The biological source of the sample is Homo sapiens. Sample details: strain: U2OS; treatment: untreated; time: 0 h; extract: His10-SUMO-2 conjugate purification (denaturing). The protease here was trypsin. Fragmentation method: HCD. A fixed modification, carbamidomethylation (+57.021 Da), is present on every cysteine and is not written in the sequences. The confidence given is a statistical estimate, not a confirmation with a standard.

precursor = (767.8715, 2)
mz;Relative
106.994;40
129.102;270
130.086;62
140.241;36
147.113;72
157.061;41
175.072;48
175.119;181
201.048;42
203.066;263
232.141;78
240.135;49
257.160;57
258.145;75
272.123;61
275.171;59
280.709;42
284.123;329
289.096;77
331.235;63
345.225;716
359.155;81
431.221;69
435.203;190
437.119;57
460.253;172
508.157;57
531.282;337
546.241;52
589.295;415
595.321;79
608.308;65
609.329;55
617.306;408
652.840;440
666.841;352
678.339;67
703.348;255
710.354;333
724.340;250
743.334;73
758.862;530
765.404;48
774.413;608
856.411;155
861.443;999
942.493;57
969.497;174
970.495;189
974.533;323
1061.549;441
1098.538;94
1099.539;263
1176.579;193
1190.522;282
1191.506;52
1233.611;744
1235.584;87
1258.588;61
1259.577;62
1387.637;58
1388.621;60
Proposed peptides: {"DSVGDSLSGKEDLGR": "99%"}
Bond coverage: 13 of 14 | Organism: Homo sapiens | Observed mass: 1533.728 Da
Marked peaks: 861.443 (y8), 1233.611 (y12), 345.225 (y3), 774.413 (y7), 758.862 (parent-H2O 2+), 1061.549 (y10), 589.295 (y5), 617.306 (y12 2+), 666.841 (y13 2+), 531.282 (y10 2+), 710.354 (y14 2+), 284.123 (b3-H2O), 974.533 (y9), 1190.522 (b12), 203.066 (b2), 1176.579 (y11), 175.119 (y1), 460.253 (y4), 359.155 (b4), 232.141 (y2), 258.145 (int. KE), 431.221 (y8 2+), 608.308 (y12-H2O 2+), 272.123 (int. VGD), 240.135 (int. KE-H2O), 175.072 (a2)